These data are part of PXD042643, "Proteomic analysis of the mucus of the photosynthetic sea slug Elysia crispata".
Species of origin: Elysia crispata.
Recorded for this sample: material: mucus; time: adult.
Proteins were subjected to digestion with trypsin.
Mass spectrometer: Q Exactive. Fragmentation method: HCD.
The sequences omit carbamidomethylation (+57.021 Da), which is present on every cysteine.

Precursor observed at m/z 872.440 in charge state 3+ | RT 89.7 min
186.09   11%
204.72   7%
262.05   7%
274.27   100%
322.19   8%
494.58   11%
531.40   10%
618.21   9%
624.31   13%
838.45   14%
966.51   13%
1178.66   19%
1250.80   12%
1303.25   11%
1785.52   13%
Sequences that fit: {"GQVAFDDFVQCAVVLQTLTNSFR": "90%"}
PTMs: only the fixed ones
Formula: C116H179N31O36S
Calculated monoisotopic mass: 2614.2850 Da
Species: Elysia crispata
Observed mass: 2614.298 Da
Fragment annotation: 1178.66 -> y10, 838.45 -> y7, 966.51 -> y8, 624.31 -> y5, 186.09 -> b2, 322.19 -> y2